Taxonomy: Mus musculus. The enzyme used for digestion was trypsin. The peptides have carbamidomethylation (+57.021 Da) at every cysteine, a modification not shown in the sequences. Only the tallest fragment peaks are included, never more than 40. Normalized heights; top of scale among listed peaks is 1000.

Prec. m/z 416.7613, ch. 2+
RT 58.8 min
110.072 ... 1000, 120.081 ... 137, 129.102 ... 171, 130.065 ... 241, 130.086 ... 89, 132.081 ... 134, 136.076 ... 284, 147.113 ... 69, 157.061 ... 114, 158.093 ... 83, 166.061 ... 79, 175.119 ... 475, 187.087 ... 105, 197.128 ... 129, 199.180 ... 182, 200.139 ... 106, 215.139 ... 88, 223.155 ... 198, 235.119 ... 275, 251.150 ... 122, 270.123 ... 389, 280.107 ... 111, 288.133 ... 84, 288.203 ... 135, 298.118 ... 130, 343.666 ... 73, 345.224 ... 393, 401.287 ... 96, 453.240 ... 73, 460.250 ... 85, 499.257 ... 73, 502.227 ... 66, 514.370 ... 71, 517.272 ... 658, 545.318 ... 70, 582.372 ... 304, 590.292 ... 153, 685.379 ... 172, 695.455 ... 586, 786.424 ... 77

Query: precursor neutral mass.
831.508 Da, which is the difference m/z − 1.00728 multiplied by 2.

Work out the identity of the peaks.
{"147.113": "y1", "582.372": "y5", "695.455": "y6", "251.150": "b2", "129.102": "y1-18", "130.086": "y1-17", "223.155": "a2", "110.072": "Imm-H"}

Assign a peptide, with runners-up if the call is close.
{"HLGKHLK": 0.85}

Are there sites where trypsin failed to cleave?
The missed-cleavage count is 1, with no cut after K4.

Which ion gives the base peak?
m/z 110.072 is assigned as Imm-H, that is, the immonium ion of histidine.

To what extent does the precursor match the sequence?
Calc. m/z 416.7612, error +0.2 ppm.

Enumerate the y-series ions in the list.
y1, y5 and y6.